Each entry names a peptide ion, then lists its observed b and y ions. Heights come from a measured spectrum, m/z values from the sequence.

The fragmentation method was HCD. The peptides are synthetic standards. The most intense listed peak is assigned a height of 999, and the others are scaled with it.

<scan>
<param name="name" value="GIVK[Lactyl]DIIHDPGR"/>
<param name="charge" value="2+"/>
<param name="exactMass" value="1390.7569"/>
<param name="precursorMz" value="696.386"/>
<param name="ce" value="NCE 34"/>
<ms2>
<Peak peak_mz="171.113" height="118" assignment="b2"/>
<Peak peak_mz="175.119" height="112" assignment="y1"/>
<Peak peak_mz="232.140" height="15" assignment="y2"/>
<Peak peak_mz="270.181" height="51" assignment="b3"/>
<Peak peak_mz="329.193" height="999" assignment="y3"/>
<Peak peak_mz="404.227" height="10" assignment="y7²⁺"/>
<Peak peak_mz="444.220" height="69" assignment="y4"/>
<Peak peak_mz="461.741" height="16" assignment="y8²⁺"/>
<Peak peak_mz="470.297" height="40" assignment="b4"/>
<Peak peak_mz="561.799" height="68" assignment="y9²⁺"/>
<Peak peak_mz="581.279" height="165" assignment="y5"/>
<Peak peak_mz="585.324" height="67" assignment="b5"/>
<Peak peak_mz="611.333" height="87" assignment="y10²⁺"/>
<Peak peak_mz="667.875" height="8" assignment="y11²⁺"/>
<Peak peak_mz="694.363" height="145" assignment="y6"/>
<Peak peak_mz="698.408" height="52" assignment="b6"/>
<Peak peak_mz="807.447" height="117" assignment="y7"/>
<Peak peak_mz="811.492" height="20" assignment="b7"/>
<Peak peak_mz="922.474" height="245" assignment="y8"/>
<Peak peak_mz="948.551" height="32" assignment="b8"/>
<Peak peak_mz="1063.578" height="111" assignment="b9"/>
<Peak peak_mz="1122.590" height="176" assignment="y9"/>
<Peak peak_mz="1221.659" height="62" assignment="y10"/>
</ms2>
</scan>

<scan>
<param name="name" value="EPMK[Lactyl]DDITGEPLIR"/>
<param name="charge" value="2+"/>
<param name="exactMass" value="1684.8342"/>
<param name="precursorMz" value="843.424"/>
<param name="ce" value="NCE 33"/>
<ms2>
<Peak peak_mz="175.119" height="228" assignment="y1"/>
<Peak peak_mz="227.103" height="61" assignment="b2"/>
<Peak peak_mz="288.203" height="65" assignment="y2"/>
<Peak peak_mz="401.287" height="24" assignment="y3"/>
<Peak peak_mz="498.340" height="791" assignment="y4"/>
<Peak peak_mz="558.259" height="23" assignment="b4"/>
<Peak peak_mz="627.382" height="68" assignment="y5"/>
<Peak peak_mz="684.404" height="487" assignment="y6"/>
<Peak peak_mz="730.377" height="12" assignment="y12²⁺"/>
<Peak peak_mz="778.903" height="67" assignment="y13²⁺"/>
<Peak peak_mz="785.452" height="933" assignment="y7"/>
<Peak peak_mz="898.536" height="380" assignment="y8"/>
<Peak peak_mz="901.397" height="12" assignment="b7"/>
<Peak peak_mz="1013.563" height="568" assignment="y9"/>
<Peak peak_mz="1128.589" height="999" assignment="y10"/>
<Peak peak_mz="1188.509" height="11" assignment="b10"/>
<Peak peak_mz="1328.706" height="275" assignment="y11"/>
<Peak peak_mz="1459.746" height="162" assignment="y12"/>
</ms2>
</scan>

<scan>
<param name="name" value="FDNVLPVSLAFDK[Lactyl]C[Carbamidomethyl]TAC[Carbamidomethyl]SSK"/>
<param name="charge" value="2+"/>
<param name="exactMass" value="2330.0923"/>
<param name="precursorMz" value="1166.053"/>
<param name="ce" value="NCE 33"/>
<ms2>
<Peak peak_mz="147.113" height="69" assignment="y1"/>
<Peak peak_mz="234.145" height="90" assignment="y2"/>
<Peak peak_mz="263.103" height="304" assignment="b2"/>
<Peak peak_mz="321.177" height="100" assignment="y3"/>
<Peak peak_mz="377.146" height="999" assignment="b3"/>
<Peak peak_mz="476.214" height="302" assignment="b4"/>
<Peak peak_mz="589.298" height="97" assignment="b5"/>
</ms2>
</scan>

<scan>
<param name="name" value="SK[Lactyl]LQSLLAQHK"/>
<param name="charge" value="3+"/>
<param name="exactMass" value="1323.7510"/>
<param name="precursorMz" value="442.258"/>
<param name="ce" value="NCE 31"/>
<ms2>
<Peak peak_mz="147.113" height="235" assignment="y1"/>
<Peak peak_mz="201.123" height="133" assignment="b3²⁺"/>
<Peak peak_mz="265.153" height="57" assignment="b4²⁺"/>
<Peak peak_mz="284.172" height="788" assignment="y2"/>
<Peak peak_mz="288.155" height="722" assignment="b2"/>
<Peak peak_mz="298.679" height="142" assignment="y5²⁺"/>
<Peak peak_mz="308.669" height="65" assignment="b5²⁺"/>
<Peak peak_mz="355.221" height="123" assignment="y6²⁺"/>
<Peak peak_mz="365.211" height="4" assignment="b6²⁺"/>
<Peak peak_mz="398.737" height="58" assignment="y7²⁺"/>
<Peak peak_mz="401.239" height="389" assignment="b3"/>
<Peak peak_mz="412.230" height="197" assignment="y3"/>
<Peak peak_mz="421.753" height="11" assignment="b7²⁺"/>
<Peak peak_mz="462.767" height="125" assignment="y8²⁺"/>
<Peak peak_mz="483.267" height="999" assignment="y4"/>
<Peak peak_mz="519.309" height="107" assignment="y9²⁺"/>
<Peak peak_mz="529.298" height="220" assignment="b4"/>
<Peak peak_mz="596.352" height="895" assignment="y5"/>
<Peak peak_mz="616.330" height="395" assignment="b5"/>
<Peak peak_mz="619.367" height="47" assignment="y10²⁺"/>
<Peak peak_mz="709.436" height="152" assignment="y6"/>
<Peak peak_mz="729.414" height="72" assignment="b6"/>
<Peak peak_mz="796.468" height="409" assignment="y7"/>
<Peak peak_mz="924.526" height="37" assignment="y8"/>
</ms2>
</scan>

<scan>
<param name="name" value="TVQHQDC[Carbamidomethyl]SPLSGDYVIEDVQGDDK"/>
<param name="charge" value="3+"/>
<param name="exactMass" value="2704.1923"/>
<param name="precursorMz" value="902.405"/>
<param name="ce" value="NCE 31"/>
<ms2>
<Peak peak_mz="147.113" height="286" assignment="y1"/>
<Peak peak_mz="201.123" height="185" assignment="b2"/>
<Peak peak_mz="262.140" height="301" assignment="y2"/>
<Peak peak_mz="329.182" height="75" assignment="b3"/>
<Peak peak_mz="377.167" height="111" assignment="y3"/>
<Peak peak_mz="434.188" height="440" assignment="y4"/>
<Peak peak_mz="527.225" height="62" assignment="b9²⁺"/>
<Peak peak_mz="562.247" height="235" assignment="y5"/>
<Peak peak_mz="594.299" height="264" assignment="b5"/>
<Peak peak_mz="661.315" height="421" assignment="y6"/>
<Peak peak_mz="698.317" height="14" assignment="y12²⁺"/>
<Peak peak_mz="709.326" height="94" assignment="b6"/>
<Peak peak_mz="713.307" height="258" assignment="b13²⁺"/>
<Peak peak_mz="770.344" height="95" assignment="y14²⁺"/>
<Peak peak_mz="776.342" height="420" assignment="y7"/>
<Peak peak_mz="794.838" height="124" assignment="b14²⁺"/>
<Peak peak_mz="869.357" height="118" assignment="b7"/>
<Peak peak_mz="900.915" height="44" assignment="b16²⁺"/>
<Peak peak_mz="905.385" height="365" assignment="y8"/>
<Peak peak_mz="956.389" height="387" assignment="b8"/>
<Peak peak_mz="965.436" height="70" assignment="b17²⁺"/>
<Peak peak_mz="1018.469" height="999" assignment="y9"/>
<Peak peak_mz="1053.442" height="28" assignment="b9"/>
<Peak peak_mz="1056.457" height="22" assignment="y19²⁺"/>
<Peak peak_mz="1117.537" height="245" assignment="y10"/>
<Peak peak_mz="1165.024" height="39" assignment="b21²⁺"/>
<Peak peak_mz="1166.526" height="210" assignment="b10"/>
<Peak peak_mz="1253.558" height="105" assignment="b11"/>
<Peak peak_mz="1280.600" height="42" assignment="y11"/>
<Peak peak_mz="1425.606" height="174" assignment="b13"/>
<Peak peak_mz="1452.649" height="16" assignment="y13"/>
<Peak peak_mz="1539.681" height="134" assignment="y14"/>
<Peak peak_mz="1687.738" height="13" assignment="b15"/>
</ms2>
</scan>

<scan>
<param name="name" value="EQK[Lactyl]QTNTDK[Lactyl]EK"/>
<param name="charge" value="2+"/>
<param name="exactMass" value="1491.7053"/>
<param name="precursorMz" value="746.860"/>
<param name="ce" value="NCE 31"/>
<ms2>
<Peak peak_mz="147.113" height="818" assignment="y1"/>
<Peak peak_mz="258.108" height="657" assignment="b2"/>
<Peak peak_mz="276.155" height="936" assignment="y2"/>
<Peak peak_mz="458.225" height="687" assignment="b3"/>
<Peak peak_mz="476.271" height="391" assignment="y3"/>
<Peak peak_mz="509.228" height="284" assignment="b8²⁺"/>
<Peak peak_mz="518.251" height="35" assignment="y8²⁺"/>
<Peak peak_mz="591.298" height="608" assignment="y4"/>
<Peak peak_mz="682.339" height="899" assignment="y10²⁺"/>
<Peak peak_mz="692.346" height="295" assignment="y5"/>
<Peak peak_mz="806.389" height="814" assignment="y6"/>
<Peak peak_mz="907.437" height="936" assignment="y7"/>
<Peak peak_mz="1035.495" height="999" assignment="y8"/>
<Peak peak_mz="1235.611" height="505" assignment="y9"/>
</ms2>
</scan>

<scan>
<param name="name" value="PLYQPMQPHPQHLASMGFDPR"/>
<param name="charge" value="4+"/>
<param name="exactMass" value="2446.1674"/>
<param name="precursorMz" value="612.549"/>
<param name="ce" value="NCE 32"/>
<ms2>
<Peak peak_mz="175.119" height="81" assignment="y1"/>
<Peak peak_mz="211.144" height="126" assignment="b2"/>
<Peak peak_mz="272.172" height="999" assignment="y2"/>
<Peak peak_mz="374.207" height="43" assignment="b3"/>
<Peak peak_mz="485.571" height="13" assignment="b12³⁺"/>
<Peak peak_mz="502.266" height="70" assignment="b4"/>
<Peak peak_mz="534.267" height="13" assignment="y4"/>
<Peak peak_mz="546.945" height="1" assignment="b14³⁺"/>
<Peak peak_mz="575.956" height="3" assignment="b15³⁺"/>
<Peak peak_mz="591.289" height="54" assignment="y5"/>
<Peak peak_mz="595.295" height="36" assignment="b10²⁺"/>
<Peak peak_mz="599.319" height="4" assignment="b5"/>
<Peak peak_mz="638.643" height="3" assignment="b17³⁺"/>
<Peak peak_mz="649.310" height="4" assignment="y17³⁺"/>
<Peak peak_mz="659.324" height="20" assignment="b11²⁺"/>
<Peak peak_mz="678.330" height="15" assignment="y12²⁺"/>
<Peak peak_mz="722.329" height="28" assignment="y6"/>
<Peak peak_mz="726.008" height="4" assignment="b19³⁺"/>
<Peak peak_mz="727.854" height="62" assignment="b12²⁺"/>
<Peak peak_mz="730.359" height="19" assignment="b6"/>
<Peak peak_mz="746.859" height="5" assignment="y13²⁺"/>
<Peak peak_mz="758.359" height="2" assignment="b20³⁺"/>
<Peak peak_mz="784.396" height="28" assignment="b13²⁺"/>
<Peak peak_mz="795.386" height="2" assignment="y14²⁺"/>
<Peak peak_mz="809.361" height="59" assignment="y7"/>
<Peak peak_mz="819.914" height="14" assignment="b14²⁺"/>
<Peak peak_mz="859.415" height="2" assignment="y15²⁺"/>
<Peak peak_mz="863.430" height="14" assignment="b15²⁺"/>
<Peak peak_mz="880.398" height="21" assignment="y8"/>
<Peak peak_mz="957.461" height="12" assignment="b17²⁺"/>
<Peak peak_mz="973.462" height="16" assignment="y17²⁺"/>
<Peak peak_mz="993.482" height="4" assignment="y9"/>
<Peak peak_mz="1092.530" height="3" assignment="b9"/>
<Peak peak_mz="1258.600" height="1" assignment="y11"/>
<Peak peak_mz="1355.652" height="10" assignment="y12"/>
</ms2>
</scan>

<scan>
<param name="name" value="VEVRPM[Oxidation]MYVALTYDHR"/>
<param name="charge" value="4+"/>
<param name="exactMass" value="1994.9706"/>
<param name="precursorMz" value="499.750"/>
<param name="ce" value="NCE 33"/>
<ms2>
<Peak peak_mz="156.593" height="28" assignment="y2²⁺"/>
<Peak peak_mz="175.119" height="231" assignment="y1"/>
<Peak peak_mz="229.118" height="161" assignment="b2"/>
<Peak peak_mz="295.638" height="70" assignment="y4²⁺"/>
<Peak peak_mz="312.178" height="999" assignment="y2"/>
<Peak peak_mz="346.162" height="102" assignment="y5²⁺"/>
<Peak peak_mz="364.692" height="48" assignment="b6²⁺"/>
<Peak peak_mz="402.704" height="51" assignment="y6²⁺"/>
<Peak peak_mz="427.205" height="136" assignment="y3"/>
<Peak peak_mz="430.212" height="46" assignment="b7²⁺"/>
<Peak peak_mz="438.222" height="27" assignment="y7²⁺"/>
<Peak peak_mz="484.288" height="21" assignment="b4"/>
<Peak peak_mz="511.744" height="137" assignment="b8²⁺"/>
<Peak peak_mz="561.278" height="26" assignment="b9²⁺"/>
<Peak peak_mz="590.268" height="290" assignment="y4"/>
<Peak peak_mz="596.796" height="10" assignment="b10²⁺"/>
<Peak peak_mz="691.316" height="609" assignment="y5"/>
<Peak peak_mz="728.376" height="34" assignment="b6"/>
<Peak peak_mz="804.400" height="284" assignment="y6"/>
<Peak peak_mz="859.416" height="154" assignment="b7"/>
<Peak peak_mz="875.437" height="367" assignment="y7"/>
<Peak peak_mz="884.437" height="11" assignment="y14²⁺"/>
<Peak peak_mz="974.505" height="83" assignment="y8"/>
<Peak peak_mz="1022.480" height="156" assignment="b8"/>
<Peak peak_mz="1121.548" height="52" assignment="b9"/>
<Peak peak_mz="1137.569" height="16" assignment="y9"/>
<Peak peak_mz="1192.585" height="49" assignment="b10"/>
</ms2>
</scan>

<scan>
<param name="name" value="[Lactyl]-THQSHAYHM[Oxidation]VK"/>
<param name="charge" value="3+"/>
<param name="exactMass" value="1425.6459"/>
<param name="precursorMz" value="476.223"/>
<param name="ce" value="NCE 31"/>
<ms2>
<Peak peak_mz="147.113" height="792" assignment="y1"/>
<Peak peak_mz="174.076" height="231" assignment="b1"/>
<Peak peak_mz="246.181" height="213" assignment="y2"/>
<Peak peak_mz="265.641" height="130" assignment="y4²⁺"/>
<Peak peak_mz="311.135" height="575" assignment="b2"/>
<Peak peak_mz="332.146" height="999" assignment="b5²⁺"/>
<Peak peak_mz="347.173" height="61" assignment="y5²⁺"/>
<Peak peak_mz="367.664" height="377" assignment="b6²⁺"/>
<Peak peak_mz="382.692" height="410" assignment="y6²⁺"/>
<Peak peak_mz="393.217" height="395" assignment="y3"/>
<Peak peak_mz="439.194" height="268" assignment="b3"/>
<Peak peak_mz="451.221" height="231" assignment="y7²⁺"/>
<Peak peak_mz="494.737" height="344" assignment="y8²⁺"/>
<Peak peak_mz="517.726" height="645" assignment="b8²⁺"/>
<Peak peak_mz="526.226" height="410" assignment="b4"/>
<Peak peak_mz="530.276" height="463" assignment="y4"/>
<Peak peak_mz="558.766" height="186" assignment="y9²⁺"/>
<Peak peak_mz="591.243" height="523" assignment="b9²⁺"/>
<Peak peak_mz="627.296" height="435" assignment="y10²⁺"/>
<Peak peak_mz="640.777" height="66" assignment="b10²⁺"/>
<Peak peak_mz="663.284" height="120" assignment="b5"/>
<Peak peak_mz="693.339" height="382" assignment="y5"/>
<Peak peak_mz="734.322" height="107" assignment="b6"/>
<Peak peak_mz="764.376" height="185" assignment="y6"/>
<Peak peak_mz="897.385" height="249" assignment="b7"/>
<Peak peak_mz="901.435" height="44" assignment="y7"/>
<Peak peak_mz="988.467" height="98" assignment="y8"/>
<Peak peak_mz="1034.444" height="113" assignment="b8"/>
</ms2>
</scan>

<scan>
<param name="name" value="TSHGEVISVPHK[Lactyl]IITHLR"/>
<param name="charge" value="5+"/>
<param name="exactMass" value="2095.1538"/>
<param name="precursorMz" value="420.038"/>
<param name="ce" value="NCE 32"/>
<ms2>
<Peak peak_mz="163.577" height="12" assignment="b3²⁺"/>
<Peak peak_mz="175.119" height="632" assignment="y1"/>
<Peak peak_mz="189.087" height="102" assignment="b2"/>
<Peak peak_mz="213.135" height="85" assignment="y3²⁺"/>
<Peak peak_mz="256.609" height="19" assignment="b5²⁺"/>
<Peak peak_mz="263.658" height="28" assignment="y4²⁺"/>
<Peak peak_mz="288.203" height="114" assignment="y2"/>
<Peak peak_mz="326.146" height="24" assignment="b3"/>
<Peak peak_mz="362.685" height="5" assignment="b7²⁺"/>
<Peak peak_mz="363.889" height="11" assignment="y8³⁺"/>
<Peak peak_mz="396.240" height="817" assignment="y9³⁺"/>
<Peak peak_mz="406.201" height="20" assignment="b8²⁺"/>
<Peak peak_mz="425.262" height="97" assignment="y3"/>
<Peak peak_mz="429.263" height="53" assignment="y10³⁺"/>
<Peak peak_mz="455.735" height="14" assignment="b9²⁺"/>
<Peak peak_mz="458.273" height="101" assignment="y11³⁺"/>
<Peak peak_mz="476.801" height="71" assignment="y7²⁺"/>
<Peak peak_mz="495.968" height="63" assignment="y12³⁺"/>
<Peak peak_mz="512.210" height="189" assignment="b5"/>
<Peak peak_mz="526.310" height="157" assignment="y4"/>
<Peak peak_mz="545.330" height="223" assignment="y8²⁺"/>
<Peak peak_mz="593.856" height="999" assignment="y9²⁺"/>
<Peak peak_mz="611.278" height="516" assignment="b6"/>
<Peak peak_mz="639.394" height="98" assignment="y5"/>
<Peak peak_mz="641.355" height="25" assignment="b17³⁺"/>
<Peak peak_mz="643.391" height="35" assignment="y10²⁺"/>
<Peak peak_mz="686.907" height="118" assignment="y11²⁺"/>
<Peak peak_mz="729.391" height="74" assignment="b13²⁺"/>
<Peak peak_mz="743.449" height="83" assignment="y12²⁺"/>
<Peak peak_mz="752.478" height="55" assignment="y6"/>
<Peak peak_mz="792.983" height="10" assignment="y13²⁺"/>
<Peak peak_mz="910.463" height="17" assignment="b9"/>
<Peak peak_mz="952.594" height="10" assignment="y7"/>
<Peak peak_mz="1186.705" height="3" assignment="y9"/>
</ms2>
</scan>